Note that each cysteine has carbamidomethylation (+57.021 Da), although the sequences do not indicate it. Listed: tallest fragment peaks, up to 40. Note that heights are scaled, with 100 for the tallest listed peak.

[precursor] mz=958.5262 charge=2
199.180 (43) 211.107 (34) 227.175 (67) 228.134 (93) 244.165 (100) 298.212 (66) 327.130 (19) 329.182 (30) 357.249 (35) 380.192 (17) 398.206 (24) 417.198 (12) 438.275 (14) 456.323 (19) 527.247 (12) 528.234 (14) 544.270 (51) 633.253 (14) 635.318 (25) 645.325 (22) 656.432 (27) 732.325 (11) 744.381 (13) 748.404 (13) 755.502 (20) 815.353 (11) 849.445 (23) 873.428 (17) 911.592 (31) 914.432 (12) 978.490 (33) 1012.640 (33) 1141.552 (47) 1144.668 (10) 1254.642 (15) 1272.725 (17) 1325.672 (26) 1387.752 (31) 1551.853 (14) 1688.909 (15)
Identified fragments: y(2) +PK 244.165 | y(3) +L 357.249 | y(4) +V 456.323 | y(6) +SI 656.432 | y(7) +V 755.502 | y(9) +GV 911.592 | y(10) +T 1012.640 | y(12) +EM 1272.725 | y(13) +D 1387.752 | y(16) +TSI 1688.909 | b(2) +VQ 228.134 | b(3) +T 329.182 | b(2)-NH3 211.107 | b(4)-H2O 398.206 | int. TSID 417.198
Best candidate: VQTSIDEMTGVVSIVLPK 99%
Modifications: none
Chemical formula: C84H146N20O28S
Calculated monoisotopic mass: 1915.0336 Da
Mass error: +2.2 ppm
Intensity explained: 46%
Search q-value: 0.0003
From protein: LOW QUALITY PROTEIN: complement factor I (cfi, A0ABM3EF61)
Protein positions: 193-210
Species: Salmo salar
Neutral mass: 1915.038 Da
Residues the ladder does not order: V1-Q2, S4-I5, E7-M8, G10-V11, S13-I14, P17-K18

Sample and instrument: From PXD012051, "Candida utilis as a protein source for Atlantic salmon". Taxon: Salmo salar. Sample details: material: blood plasma. Enzyme used for proteolysis: trypsin. Note that the instrument was Q Exactive.